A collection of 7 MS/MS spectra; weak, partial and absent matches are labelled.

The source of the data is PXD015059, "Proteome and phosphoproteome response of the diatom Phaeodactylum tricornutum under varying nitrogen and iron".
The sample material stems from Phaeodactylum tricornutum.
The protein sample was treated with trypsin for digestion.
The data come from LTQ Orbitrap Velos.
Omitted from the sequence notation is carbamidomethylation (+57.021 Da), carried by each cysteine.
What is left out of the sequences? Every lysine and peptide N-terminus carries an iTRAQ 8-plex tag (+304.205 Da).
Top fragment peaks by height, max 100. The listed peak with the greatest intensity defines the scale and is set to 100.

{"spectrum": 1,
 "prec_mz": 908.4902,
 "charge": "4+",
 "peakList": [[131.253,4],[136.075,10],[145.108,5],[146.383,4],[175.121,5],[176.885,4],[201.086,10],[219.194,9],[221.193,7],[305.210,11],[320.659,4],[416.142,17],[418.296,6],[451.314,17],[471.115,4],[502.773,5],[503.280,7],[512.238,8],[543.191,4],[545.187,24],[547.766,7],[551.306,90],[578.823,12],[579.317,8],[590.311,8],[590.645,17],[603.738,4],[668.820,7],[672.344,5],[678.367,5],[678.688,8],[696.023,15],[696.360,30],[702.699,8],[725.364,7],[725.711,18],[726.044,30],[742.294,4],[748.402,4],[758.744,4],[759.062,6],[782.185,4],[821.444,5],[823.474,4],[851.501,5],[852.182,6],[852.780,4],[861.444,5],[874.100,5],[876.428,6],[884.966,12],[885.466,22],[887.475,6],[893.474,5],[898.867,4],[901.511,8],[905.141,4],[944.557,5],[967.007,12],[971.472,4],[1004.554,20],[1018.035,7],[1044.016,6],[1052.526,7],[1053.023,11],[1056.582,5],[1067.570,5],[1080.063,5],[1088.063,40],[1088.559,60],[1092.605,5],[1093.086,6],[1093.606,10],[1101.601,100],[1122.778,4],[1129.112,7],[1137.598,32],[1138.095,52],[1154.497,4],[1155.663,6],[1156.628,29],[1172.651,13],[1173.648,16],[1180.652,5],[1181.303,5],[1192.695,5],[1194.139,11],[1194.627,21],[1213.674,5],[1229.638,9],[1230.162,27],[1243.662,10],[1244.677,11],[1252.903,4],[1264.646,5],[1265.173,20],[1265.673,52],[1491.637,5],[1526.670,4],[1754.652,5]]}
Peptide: SSGDWEGALEKYTAAVLAAPPSALLYANR with an M+1 precursor, very likely
Theoretical neutral mass: 3628.9351 Da; Species: Phaeodactylum tricornutum; Residues the ladder does not order: S1-K11, Y12-A14, P21-N28
Peak annotations:
  175.121 y1
  1004.554 y9
  502.773 y9++
  1101.601 y10
  551.306 y10++
  1172.651 y11
  1243.662 y12
  884.966 b11++
  1052.526 b14++
  1088.063 b15++
  1137.598 b16++
  1194.139 b17++
  1229.638 b18++
  1265.173 b19++
  1044.016 b14-NH3++
  136.075 imm. Y
  305.210 whole tag
  885.466 b11++ isotope
  1053.023 b14++ isotope
  1088.559 b15++ isotope
  1138.095 b16++ isotope
  1173.648 y11 isotope
  1265.673 b19++ isotope

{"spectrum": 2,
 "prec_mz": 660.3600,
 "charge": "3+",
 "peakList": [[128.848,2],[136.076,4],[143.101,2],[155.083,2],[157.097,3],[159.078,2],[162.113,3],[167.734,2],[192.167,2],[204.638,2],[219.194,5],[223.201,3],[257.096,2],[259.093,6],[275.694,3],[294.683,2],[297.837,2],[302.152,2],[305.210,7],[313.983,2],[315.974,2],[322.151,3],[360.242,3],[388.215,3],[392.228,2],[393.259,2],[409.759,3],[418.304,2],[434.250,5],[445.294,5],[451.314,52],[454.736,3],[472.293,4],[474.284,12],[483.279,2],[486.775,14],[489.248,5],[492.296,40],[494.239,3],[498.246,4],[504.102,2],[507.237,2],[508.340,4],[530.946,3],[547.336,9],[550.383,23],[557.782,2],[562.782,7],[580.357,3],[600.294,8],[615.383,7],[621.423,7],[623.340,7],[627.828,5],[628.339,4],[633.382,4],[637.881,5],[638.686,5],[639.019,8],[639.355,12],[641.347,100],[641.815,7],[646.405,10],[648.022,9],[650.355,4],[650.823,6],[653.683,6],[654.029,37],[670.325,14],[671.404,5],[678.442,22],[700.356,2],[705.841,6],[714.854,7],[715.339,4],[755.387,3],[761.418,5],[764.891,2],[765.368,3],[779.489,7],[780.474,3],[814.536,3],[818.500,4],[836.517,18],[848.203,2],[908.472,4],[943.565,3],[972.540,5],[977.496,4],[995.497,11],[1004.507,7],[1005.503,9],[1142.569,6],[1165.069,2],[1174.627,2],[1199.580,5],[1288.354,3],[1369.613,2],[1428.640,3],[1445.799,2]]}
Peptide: ELVDM[Oxidation]SFGTGAVK with an M+1 precursor, near certain
Theoretical neutral mass: 1977.0702 Da; Species: Phaeodactylum tricornutum; Residues the ladder does not order: D4-M5
Peak annotations:
  451.314 y1
  550.383 y2
  275.694 y2++
  621.423 y3
  678.442 y4
  779.489 y5
  836.517 y6
  492.296 y7++
  434.250 b1
  547.336 b2
  646.405 b3
  908.472 b5
  995.497 b6
  1142.569 b7
  1199.580 b8
  818.500 y6-H2O
  409.759 y6-H2O++
  977.496 b6-H2O
  654.029 p-H2O+++
  305.210 whole tag

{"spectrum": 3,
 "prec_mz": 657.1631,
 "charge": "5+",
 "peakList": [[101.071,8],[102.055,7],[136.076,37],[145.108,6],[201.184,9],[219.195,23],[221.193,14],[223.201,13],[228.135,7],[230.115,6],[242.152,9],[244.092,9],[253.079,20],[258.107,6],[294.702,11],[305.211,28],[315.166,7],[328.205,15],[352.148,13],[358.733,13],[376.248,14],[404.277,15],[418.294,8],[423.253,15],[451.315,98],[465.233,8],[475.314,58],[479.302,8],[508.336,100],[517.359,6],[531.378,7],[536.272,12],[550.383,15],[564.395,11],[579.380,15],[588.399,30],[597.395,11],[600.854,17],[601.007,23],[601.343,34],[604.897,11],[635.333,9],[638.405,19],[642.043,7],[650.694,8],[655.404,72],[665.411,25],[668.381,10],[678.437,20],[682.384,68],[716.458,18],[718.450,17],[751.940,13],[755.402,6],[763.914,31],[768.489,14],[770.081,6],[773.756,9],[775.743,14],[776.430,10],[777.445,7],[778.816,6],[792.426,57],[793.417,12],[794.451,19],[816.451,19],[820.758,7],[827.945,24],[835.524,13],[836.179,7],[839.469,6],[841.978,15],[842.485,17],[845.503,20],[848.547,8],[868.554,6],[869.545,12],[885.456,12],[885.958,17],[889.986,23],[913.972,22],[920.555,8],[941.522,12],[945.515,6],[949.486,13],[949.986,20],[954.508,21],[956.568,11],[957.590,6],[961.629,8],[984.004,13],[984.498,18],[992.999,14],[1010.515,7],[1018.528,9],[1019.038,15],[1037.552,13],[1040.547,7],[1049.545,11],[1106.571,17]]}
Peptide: VLQLDRNGYYGADGASLNLSTLFGK with an M+1 precursor, near certain
Theoretical neutral mass: 3279.7713 Da; Species: Phaeodactylum tricornutum; Residues the ladder does not order: Q3-G8
Peak annotations:
  451.315 y1
  508.336 y2
  655.404 y3
  328.205 y3++
  768.489 y4
  869.545 y5
  956.568 y6
  404.277 b1
  517.359 b2
  600.854 b8++
  682.384 b9++
  763.914 b10++
  792.426 b11++
  827.945 b12++
  885.456 b13++
  913.972 b14++
  949.486 b15++
  992.999 b16++
  1049.545 b17++
  1106.571 b18++
  755.402 b10-NH3++
  984.004 b16-H2O++
  984.498 b16-NH3++
  1040.547 b17-H2O++
  228.135 int(LN)
  244.092 int(GAD)
  315.166 int(SLN)
  101.071 imm. Q
  136.076 imm. Y
  305.211 whole tag
  885.958 b13++ isotope
  949.986 b15++ isotope

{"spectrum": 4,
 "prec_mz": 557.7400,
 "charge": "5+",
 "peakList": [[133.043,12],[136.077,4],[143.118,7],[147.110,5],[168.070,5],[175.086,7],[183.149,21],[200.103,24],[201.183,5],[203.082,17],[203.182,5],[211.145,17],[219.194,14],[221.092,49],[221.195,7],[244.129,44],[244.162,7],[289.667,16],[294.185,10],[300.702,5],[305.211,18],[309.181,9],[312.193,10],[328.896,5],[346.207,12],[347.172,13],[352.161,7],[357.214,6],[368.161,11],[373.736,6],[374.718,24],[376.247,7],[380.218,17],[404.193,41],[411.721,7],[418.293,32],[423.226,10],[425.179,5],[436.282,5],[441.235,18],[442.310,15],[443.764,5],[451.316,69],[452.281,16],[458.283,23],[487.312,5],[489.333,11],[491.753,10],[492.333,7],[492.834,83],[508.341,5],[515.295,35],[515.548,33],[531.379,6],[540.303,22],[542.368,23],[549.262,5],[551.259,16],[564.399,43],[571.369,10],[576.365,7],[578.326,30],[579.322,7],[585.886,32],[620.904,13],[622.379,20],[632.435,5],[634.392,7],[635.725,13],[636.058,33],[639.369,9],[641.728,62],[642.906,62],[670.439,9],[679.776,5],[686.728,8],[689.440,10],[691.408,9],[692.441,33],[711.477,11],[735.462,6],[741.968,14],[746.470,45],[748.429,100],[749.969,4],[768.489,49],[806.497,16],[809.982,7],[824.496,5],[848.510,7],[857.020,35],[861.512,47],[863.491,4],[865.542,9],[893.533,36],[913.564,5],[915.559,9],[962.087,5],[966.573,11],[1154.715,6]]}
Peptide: LCLGIPLTEVVNSVTKK with an M+1 precursor, near certain
Theoretical neutral mass: 2782.6759 Da; Species: Phaeodactylum tricornutum; Residues the ladder does not order: none
Peak annotations:
  451.316 y1
  442.310 y2++
  492.834 y3++
  328.896 y3+++
  542.368 y4++
  585.886 y5++
  642.906 y6++
  692.441 y7++
  741.968 y8++
  806.497 y9++
  857.020 y10++
  913.564 y11++
  962.087 y12++
  641.728 y12+++
  418.293 b1
  578.326 b2
  691.408 b3
  748.429 b4
  861.512 b5
  634.392 y6-NH3++
  848.510 y10-NH3++
  312.193 int(PLT)
  441.235 int(PLTE)
  540.303 int(PLTEV)
  639.369 int(PLTEVV)
  133.043 imm. C(cam)
  305.211 whole tag

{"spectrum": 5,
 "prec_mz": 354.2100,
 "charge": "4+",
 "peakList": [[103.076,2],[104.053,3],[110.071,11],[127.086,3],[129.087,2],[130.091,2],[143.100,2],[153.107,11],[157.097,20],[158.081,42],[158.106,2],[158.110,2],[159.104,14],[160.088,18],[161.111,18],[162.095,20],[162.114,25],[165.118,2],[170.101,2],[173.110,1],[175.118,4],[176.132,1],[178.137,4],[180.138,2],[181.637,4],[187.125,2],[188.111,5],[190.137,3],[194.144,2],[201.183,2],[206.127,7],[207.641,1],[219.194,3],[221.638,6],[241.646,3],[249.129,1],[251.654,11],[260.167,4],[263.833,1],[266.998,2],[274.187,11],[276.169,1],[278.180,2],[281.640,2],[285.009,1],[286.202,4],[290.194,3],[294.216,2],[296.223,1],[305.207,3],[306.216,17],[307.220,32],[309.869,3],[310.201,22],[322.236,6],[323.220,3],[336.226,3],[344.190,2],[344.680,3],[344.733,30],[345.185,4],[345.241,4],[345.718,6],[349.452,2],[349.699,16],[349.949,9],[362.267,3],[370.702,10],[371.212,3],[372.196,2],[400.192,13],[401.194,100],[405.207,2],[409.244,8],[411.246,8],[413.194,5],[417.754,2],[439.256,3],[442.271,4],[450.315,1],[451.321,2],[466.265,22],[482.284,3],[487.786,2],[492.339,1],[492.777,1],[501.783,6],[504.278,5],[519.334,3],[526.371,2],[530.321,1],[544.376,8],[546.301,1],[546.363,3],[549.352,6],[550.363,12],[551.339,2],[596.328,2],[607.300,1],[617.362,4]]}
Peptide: unidentified

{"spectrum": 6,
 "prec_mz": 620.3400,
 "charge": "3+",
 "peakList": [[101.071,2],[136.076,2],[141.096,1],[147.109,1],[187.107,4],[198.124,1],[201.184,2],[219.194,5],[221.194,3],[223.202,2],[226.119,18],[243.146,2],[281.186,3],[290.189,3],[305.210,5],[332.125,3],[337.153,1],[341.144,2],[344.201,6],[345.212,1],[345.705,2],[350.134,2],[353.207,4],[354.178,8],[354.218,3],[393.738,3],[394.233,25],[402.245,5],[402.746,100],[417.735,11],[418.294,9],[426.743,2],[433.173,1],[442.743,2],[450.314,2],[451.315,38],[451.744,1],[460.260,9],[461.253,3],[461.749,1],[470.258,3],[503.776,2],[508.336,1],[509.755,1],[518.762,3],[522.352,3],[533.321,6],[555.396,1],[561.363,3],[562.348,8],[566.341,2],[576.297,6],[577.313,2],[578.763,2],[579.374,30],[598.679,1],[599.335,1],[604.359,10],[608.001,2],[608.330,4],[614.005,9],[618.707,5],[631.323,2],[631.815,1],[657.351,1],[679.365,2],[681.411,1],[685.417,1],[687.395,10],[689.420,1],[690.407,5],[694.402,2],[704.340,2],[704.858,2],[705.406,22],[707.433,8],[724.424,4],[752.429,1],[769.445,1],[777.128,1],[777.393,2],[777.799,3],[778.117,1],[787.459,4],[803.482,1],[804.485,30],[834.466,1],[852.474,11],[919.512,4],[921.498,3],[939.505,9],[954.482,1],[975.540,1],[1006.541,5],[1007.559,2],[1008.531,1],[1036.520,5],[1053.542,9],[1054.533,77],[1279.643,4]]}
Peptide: IDATFSDPQQK with an M+1 precursor, near certain
Theoretical neutral mass: 1857.0094 Da; Species: Phaeodactylum tricornutum; Residues the ladder does not order: none
Peak annotations:
  451.315 y1
  579.374 y2
  290.189 y2++
  707.433 y3
  354.218 y3++
  804.485 y4
  402.746 y4++
  919.512 y5
  460.260 y5++
  1006.541 y6
  503.776 y6++
  577.313 y7++
  418.294 b1
  533.321 b2
  604.359 b3
  705.406 b4
  852.474 b5
  939.505 b6
  1054.533 b7
  1279.643 b9
  561.363 y2-H2O
  562.348 y2-NH3
  689.420 y3-H2O
  690.407 y3-NH3
  345.705 y3-NH3++
  787.459 y4-NH3
  394.233 y4-NH3++
  451.744 y5-NH3++
  687.395 b4-H2O
  834.466 b5-H2O
  921.498 b6-H2O
  1036.520 b7-H2O
  614.005 p-H2O+++
  198.124 int(PQ-CO)
  226.119 int(PQ)
  332.125 int(FSD-H2O)
  341.144 int(DPQ)
  350.134 int(FSD)
  354.178 int(PQQ)
  101.071 imm. Q
  305.210 whole tag

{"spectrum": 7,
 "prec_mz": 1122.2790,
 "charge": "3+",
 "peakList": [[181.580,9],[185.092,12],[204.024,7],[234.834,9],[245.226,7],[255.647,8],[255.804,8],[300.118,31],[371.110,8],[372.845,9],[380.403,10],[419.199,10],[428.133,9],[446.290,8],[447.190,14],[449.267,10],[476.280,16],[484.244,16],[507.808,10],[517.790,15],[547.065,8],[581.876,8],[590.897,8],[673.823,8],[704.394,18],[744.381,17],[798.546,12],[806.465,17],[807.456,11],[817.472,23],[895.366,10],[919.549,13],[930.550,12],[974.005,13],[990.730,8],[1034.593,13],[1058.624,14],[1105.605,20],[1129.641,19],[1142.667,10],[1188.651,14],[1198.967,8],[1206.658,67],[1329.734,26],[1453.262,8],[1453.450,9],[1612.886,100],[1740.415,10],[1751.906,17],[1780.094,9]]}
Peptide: M[Oxidation]IQLLDATPSDFVPSVEAAQIILDTLSR with an M+1 precursor, very likely
Theoretical neutral mass: 3362.7950 Da; Species: Phaeodactylum tricornutum; Residues the ladder does not order: M1-L4, P9-V13, P14-V16, E17-A18, L23-D24, T25-R28
Peak annotations:
  476.280 y4
  704.394 y6
  817.472 y7
  930.550 y8
  1058.624 y9
  1129.641 y10
  1329.734 y12
  1612.886 y15
  806.465 b4
  919.549 b5
  1034.593 b6
  1105.605 b7
  1206.658 b8
  1751.906 b13
  1142.667 b8-CH4SO
  1188.651 b8-H2O
  185.092 int(PS)
  300.118 int(PSD)